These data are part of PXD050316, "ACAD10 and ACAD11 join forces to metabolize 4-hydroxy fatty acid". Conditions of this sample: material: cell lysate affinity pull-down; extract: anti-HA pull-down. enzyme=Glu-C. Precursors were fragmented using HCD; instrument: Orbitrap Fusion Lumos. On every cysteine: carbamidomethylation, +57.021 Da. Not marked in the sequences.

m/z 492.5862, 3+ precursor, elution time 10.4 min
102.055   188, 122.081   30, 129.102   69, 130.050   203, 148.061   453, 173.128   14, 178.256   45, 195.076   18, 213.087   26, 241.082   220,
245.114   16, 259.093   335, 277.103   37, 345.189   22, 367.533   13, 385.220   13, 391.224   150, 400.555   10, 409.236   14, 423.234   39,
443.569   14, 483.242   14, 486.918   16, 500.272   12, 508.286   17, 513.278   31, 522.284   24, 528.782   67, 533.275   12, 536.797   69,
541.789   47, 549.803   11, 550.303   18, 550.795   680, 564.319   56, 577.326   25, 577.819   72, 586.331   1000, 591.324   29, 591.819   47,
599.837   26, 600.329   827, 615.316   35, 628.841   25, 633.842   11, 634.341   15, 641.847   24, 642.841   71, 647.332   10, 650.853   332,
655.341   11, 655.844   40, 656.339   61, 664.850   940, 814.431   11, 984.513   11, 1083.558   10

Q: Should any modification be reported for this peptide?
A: No.

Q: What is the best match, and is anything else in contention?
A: TSRKSREPTGVEE - 99%

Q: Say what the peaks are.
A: 148.061 -> y1; 277.103 -> y2; 345.189 -> b3; 423.234 -> b7²⁺; 522.284 -> b9²⁺; 550.795 -> b10²⁺; 600.329 -> b11²⁺; 664.850 -> b12²⁺; 130.050 -> y1-H2O; 259.093 -> y2-H2O; 513.278 -> b9-H2O²⁺; 1083.558 -> b10-NH3; 541.789 -> b10-H2O²⁺; 591.324 -> b11-H2O²⁺; 591.819 -> b11-NH3²⁺; 655.844 -> b12-H2O²⁺; 656.339 -> b12-NH3²⁺; 102.055 -> immonium E

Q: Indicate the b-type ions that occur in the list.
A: b3, b7, b9, b10, b11 and b12.

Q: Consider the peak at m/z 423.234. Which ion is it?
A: The peak at m/z 423.234 comes from b7²⁺, that is, the first 7 residues (TSRKSRE), charge 2+.